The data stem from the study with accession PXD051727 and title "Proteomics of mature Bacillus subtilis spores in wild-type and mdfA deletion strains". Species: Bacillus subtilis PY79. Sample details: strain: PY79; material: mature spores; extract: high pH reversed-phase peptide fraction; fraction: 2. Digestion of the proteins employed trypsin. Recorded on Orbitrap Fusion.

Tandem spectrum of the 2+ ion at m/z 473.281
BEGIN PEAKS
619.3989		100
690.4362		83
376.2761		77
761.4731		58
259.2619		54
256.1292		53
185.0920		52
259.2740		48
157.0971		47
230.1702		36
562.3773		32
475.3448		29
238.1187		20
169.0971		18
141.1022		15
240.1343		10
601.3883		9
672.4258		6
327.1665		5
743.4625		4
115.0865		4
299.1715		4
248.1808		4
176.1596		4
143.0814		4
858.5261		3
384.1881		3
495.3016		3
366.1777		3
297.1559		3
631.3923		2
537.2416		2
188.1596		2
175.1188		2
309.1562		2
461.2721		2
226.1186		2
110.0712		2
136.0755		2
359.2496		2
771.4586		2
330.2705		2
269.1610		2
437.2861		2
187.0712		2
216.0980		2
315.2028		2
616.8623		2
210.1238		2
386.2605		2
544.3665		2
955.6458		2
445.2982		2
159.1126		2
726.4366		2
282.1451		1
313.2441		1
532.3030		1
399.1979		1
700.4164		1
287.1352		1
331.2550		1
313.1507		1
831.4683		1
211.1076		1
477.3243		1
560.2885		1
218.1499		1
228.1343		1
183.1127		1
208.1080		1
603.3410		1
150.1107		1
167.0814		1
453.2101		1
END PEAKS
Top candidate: SPAAGSVK[+229.1629] 99%
Modified residues: a TMT 6/10/11-plex tag on K8
Explained intensity: 80%
Bonds covered: 7 of 7
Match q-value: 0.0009
Source protein: SpoIVD-associated factor A (safA, O32062)
Taxon: Bacillus subtilis
Measured neutral mass: 944.547 Da
Fragment matches: 115.0865 = int. AA-CO | 141.1022 = int. PA-CO | 143.0814 = int. AA | 157.0971 = a2 | 167.0814 = b2-H2O | 169.0971 = int. PA | 185.0920 = b2 | 216.0980 = int. AGS | 228.1343 = a3 | 230.1702 = cleaved tag | 238.1187 = b3-H2O | 240.1343 = int. PAA | 256.1292 = b3 | 287.1352 = int. AAGS | 297.1559 = int. PAAG | 299.1715 = a4 | 309.1562 = b4-H2O | 327.1665 = b4 | 359.2496 = y1-NH3 | 366.1777 = b5-H2O | 376.2761 = y1 | 384.1881 = b5 | 453.2101 = b6-H2O | 475.3448 = y2 | 544.3665 = y3-H2O | 562.3773 = y3 | 601.3883 = y4-H2O | 619.3989 = y4 | 672.4258 = y5-H2O | 690.4362 = y5 | 743.4625 = y6-H2O | 761.4731 = y6 | 858.5261 = y7